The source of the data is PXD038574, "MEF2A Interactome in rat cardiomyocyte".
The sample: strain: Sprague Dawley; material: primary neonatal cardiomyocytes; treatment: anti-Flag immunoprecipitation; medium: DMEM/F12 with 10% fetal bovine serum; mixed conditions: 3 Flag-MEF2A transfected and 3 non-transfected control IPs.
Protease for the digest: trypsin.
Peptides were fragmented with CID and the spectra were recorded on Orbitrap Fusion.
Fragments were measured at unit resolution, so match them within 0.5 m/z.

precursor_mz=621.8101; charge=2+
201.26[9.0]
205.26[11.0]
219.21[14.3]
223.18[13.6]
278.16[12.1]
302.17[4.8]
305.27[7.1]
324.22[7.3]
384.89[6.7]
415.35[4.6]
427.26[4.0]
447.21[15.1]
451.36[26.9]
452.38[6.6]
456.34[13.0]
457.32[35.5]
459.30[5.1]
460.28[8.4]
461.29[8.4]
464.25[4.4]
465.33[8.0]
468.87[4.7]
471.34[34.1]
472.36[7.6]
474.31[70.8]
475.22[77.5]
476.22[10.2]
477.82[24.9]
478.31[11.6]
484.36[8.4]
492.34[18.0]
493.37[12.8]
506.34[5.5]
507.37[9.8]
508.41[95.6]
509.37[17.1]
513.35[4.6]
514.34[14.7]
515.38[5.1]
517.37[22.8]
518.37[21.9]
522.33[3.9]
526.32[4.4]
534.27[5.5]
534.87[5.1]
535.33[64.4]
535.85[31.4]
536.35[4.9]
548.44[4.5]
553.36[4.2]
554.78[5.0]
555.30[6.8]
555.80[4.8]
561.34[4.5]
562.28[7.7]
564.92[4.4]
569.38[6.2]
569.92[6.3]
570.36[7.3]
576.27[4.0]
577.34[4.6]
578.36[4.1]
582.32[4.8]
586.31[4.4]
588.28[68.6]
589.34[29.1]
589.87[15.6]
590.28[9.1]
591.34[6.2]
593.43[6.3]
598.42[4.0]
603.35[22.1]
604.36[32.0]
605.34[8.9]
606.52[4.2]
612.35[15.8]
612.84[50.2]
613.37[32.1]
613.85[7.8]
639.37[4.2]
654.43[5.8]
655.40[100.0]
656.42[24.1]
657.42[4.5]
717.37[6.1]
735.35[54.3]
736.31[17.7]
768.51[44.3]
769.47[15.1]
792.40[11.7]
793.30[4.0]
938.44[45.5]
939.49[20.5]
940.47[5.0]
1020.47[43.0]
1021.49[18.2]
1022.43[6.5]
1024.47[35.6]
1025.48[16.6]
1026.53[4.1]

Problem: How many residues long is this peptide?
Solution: Its length is 7 residues.

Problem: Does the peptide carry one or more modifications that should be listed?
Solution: Yes, report acetylation on the N-terminus, oxidation on M5 and an iTRAQ 8-plex tag on K7.

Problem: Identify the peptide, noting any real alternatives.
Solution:
1) [+42.0106]-MDWLM[+15.9949]GK[+304.2054] - 98%

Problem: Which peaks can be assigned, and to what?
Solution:
447.21	a3
451.36	y1
452.38	y1 M+1
475.22	b3
476.22	b3 M+1
477.82	y5++
508.41	y2
509.37	y2 M+1
535.33	y6++
570.36	b4-H2O
588.28	b4
589.34	b4 M+1
612.84	precursor-H2O++
655.40	y3
656.42	y3 M+1
717.37	b5-H2O
735.35	b5
736.31	b5 M+1
768.51	y4
769.47	y4 M+1
792.40	b6
793.30	b6 M+1

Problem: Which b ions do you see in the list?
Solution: b3, b4, b5 and b6.

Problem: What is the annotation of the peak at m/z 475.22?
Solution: You are looking at b3 at m/z 475.22, which corresponds to the first 3 residues (MDW), charge 1+.